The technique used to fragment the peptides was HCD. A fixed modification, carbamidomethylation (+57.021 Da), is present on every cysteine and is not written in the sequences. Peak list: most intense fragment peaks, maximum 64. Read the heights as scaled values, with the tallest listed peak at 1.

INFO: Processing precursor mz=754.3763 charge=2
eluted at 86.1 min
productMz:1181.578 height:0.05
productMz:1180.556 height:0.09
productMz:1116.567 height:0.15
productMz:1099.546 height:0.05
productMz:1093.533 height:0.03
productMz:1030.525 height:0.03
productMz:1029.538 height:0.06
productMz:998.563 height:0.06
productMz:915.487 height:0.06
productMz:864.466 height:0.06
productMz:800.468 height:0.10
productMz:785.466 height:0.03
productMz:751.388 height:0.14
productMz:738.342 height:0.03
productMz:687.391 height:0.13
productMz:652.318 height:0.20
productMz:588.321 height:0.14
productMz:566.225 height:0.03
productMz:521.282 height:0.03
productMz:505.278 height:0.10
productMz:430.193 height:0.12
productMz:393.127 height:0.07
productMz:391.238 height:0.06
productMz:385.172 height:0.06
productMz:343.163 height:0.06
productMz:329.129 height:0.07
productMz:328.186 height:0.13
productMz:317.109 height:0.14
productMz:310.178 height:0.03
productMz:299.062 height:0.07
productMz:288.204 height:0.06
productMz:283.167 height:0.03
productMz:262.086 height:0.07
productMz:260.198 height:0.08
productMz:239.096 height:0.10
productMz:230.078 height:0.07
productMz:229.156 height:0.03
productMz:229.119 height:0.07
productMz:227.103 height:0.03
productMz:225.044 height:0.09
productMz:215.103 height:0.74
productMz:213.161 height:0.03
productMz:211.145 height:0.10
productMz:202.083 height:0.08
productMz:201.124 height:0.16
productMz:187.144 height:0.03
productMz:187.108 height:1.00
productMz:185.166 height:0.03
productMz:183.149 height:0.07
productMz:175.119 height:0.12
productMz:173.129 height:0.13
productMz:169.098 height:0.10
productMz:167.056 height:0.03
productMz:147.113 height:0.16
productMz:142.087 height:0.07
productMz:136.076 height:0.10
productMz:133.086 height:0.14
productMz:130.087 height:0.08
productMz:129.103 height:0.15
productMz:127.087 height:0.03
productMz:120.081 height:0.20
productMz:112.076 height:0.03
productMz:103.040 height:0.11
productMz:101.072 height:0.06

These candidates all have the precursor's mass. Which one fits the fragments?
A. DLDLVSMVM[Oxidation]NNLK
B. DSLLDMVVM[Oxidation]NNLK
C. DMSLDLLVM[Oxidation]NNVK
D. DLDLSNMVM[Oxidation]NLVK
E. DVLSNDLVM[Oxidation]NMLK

Answer: E
Tally of matched b and y ions: 3 for A, 2 for B, 1 for C, 2 for D and 11 for E.

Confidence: 0.98
Fragment assignments: a2 = 187.11 | b2 = 215.10 | y5 = 652.32 | internal LS = 201.12 | y1 = 147.11 | y10-CH4SO = 1116.57 | y1-H2O = 129.10 | y6 = 751.39 | y5-CH4SO = 588.32 | internal SND = 317.11 | y6-CH4SO = 687.39 | b3 = 328.19 | internal LS-CO = 173.13 | internal LSND = 430.19 | y4 = 505.28 | y7-CH4SO = 800.47 | y10 = 1180.56 | y1-NH3 = 130.09 | y2 = 260.20 | internal SN = 202.08 | internal DL = 229.12 | internal ND = 230.08 | internal M[Oxidation]NM = 393.13 | internal M[Oxidation]N = 262.09 | y3 = 391.24 | y7 = 864.47 | internal NDL = 343.16 | y9-CH4SO = 1029.54 | b3-H2O = 310.18 | y9 = 1093.53 | internal VL-CO = 185.17 | internal VL = 213.16